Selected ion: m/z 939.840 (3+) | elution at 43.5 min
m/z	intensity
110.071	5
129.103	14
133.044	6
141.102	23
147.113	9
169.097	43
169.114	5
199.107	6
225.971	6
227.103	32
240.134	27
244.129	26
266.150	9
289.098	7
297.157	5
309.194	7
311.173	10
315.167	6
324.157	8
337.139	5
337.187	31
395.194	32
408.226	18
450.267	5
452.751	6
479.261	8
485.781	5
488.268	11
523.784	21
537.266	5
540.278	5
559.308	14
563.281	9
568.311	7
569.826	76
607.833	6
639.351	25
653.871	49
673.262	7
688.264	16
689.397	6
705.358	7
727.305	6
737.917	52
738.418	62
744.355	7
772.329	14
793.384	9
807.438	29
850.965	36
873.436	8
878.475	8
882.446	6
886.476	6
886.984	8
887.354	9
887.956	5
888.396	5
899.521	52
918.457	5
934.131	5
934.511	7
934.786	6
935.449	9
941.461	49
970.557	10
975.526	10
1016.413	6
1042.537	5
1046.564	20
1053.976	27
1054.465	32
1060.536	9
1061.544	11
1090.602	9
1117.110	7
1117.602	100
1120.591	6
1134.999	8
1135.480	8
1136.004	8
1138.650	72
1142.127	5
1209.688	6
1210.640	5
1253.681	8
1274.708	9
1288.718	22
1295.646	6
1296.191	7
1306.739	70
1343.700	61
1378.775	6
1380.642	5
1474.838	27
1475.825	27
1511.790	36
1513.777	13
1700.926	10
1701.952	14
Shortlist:
1. KAEPAAAPAPAAAPEPAPAPAAPAVDLSAVK (99%)
Cleavages seen: 16 of 30; Source protein: Myosin, light chain 1, alkali; skeletal, fast (MYL1, A0A8D3A7R4); Protein positions: 13-43
Identified fragments:
- 147.113: y1
- 899.521: y9
- 450.267: y9++
- 970.557: y10
- 485.781: y10++
- 1138.650: y12
- 569.826: y12++
- 1209.688: y13
- 1306.739: y14
- 653.871: y14++
- 689.397: y15++
- 1474.838: y16
- 737.917: y16++
- 1700.926: y18
- 850.965: y18++
- 886.476: y19++
- 568.311: b6
- 639.351: b7
- 807.438: b9
- 452.751: b10++
- 975.526: b11
- 488.268: b11++
- 1046.564: b12
- 523.784: b12++
- 1117.602: b13
- 559.308: b13++
- 607.833: b14++
- 1343.700: b15
- 1511.790: b17
- 129.103: y1-H2O
- 1288.718: y14-H2O
- 1117.110: y25-NH3++
- 311.173: b3-H2O
- 408.226: b4-H2O
- 479.261: b5-H2O
- 240.134: b5-H2O++
- 141.102: int. PA-CO
- 169.097: int. PA
- 199.107: int. EP-CO
- 227.103: int. EP
- 266.150: int. PAP
- 324.157: int. PEP
- 337.187: int. APAP
- 395.194: int. APEP
- 537.266: int. PAAAPE
- 563.281: int. PEPAPA
- 738.418: y16++ isotope
- 886.984: y19++ isotope

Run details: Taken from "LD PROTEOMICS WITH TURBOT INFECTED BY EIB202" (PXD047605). The biological source of the sample is Scophthalmus maximus. The sample: material: liver lipid droplets; time: 48 hours post-injection; treatment: PBS injection (control). The proteins were cleaved with trypsin. Peptides were fragmented with HCD and the spectra were recorded on Q Exactive HF.